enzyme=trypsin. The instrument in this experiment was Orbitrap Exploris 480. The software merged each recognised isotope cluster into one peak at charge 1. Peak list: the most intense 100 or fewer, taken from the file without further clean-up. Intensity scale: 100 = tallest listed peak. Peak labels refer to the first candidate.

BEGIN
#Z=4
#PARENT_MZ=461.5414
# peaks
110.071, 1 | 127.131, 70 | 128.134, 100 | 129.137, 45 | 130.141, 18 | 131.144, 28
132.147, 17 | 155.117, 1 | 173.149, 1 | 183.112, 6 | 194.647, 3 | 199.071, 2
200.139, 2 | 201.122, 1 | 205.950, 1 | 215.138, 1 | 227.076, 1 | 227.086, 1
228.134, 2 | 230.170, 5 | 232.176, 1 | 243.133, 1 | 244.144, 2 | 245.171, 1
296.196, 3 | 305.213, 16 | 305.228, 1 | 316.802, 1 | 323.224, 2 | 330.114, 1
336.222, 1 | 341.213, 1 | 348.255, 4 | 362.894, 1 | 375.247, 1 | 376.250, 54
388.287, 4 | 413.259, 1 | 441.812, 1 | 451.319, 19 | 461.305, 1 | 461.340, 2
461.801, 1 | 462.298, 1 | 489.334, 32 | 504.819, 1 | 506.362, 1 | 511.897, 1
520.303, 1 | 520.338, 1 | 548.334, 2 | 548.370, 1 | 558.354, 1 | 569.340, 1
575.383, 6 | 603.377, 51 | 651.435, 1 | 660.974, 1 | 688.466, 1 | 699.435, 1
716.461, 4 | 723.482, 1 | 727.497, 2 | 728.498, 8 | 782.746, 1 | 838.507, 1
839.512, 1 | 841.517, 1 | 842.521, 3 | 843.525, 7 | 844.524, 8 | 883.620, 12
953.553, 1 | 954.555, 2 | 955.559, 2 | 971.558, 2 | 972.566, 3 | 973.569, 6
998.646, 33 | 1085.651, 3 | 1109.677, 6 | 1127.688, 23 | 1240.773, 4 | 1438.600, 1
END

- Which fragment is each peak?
  451.319 -> y1+ +K(tmtpro), 883.620 -> y2+ +K(tmtpro), 998.646 -> y3+ +D, 1127.688 -> y4+ +E, 1240.773 -> y5+ +L, 376.250 -> b1+ +(tmtpro)-A, 489.334 -> b2+ +L, 603.377 -> b3+ +N, 716.461 -> b4+ +L, 1109.677 -> y4-H2O+, 699.435 -> b4-NH3+, 348.255 -> a1+, 575.383 -> a3+, 688.466 -> a4+, 200.139 -> int. LN-CO, 215.138 -> int. LE-CO, 228.134 -> int. LN, 243.133 -> int. LE, 520.338 -> int. DK(tmtpro)-CO, 548.334 -> int. DK(tmtpro), 305.213 -> intact tag, 127.131 -> reporter, 128.134 -> reporter, 129.137 -> reporter, 130.141 -> reporter, 131.144 -> reporter, 132.147 -> reporter

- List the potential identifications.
  (tmtpro)-ALNLEDK(tmtpro)K(tmtpro), 0.99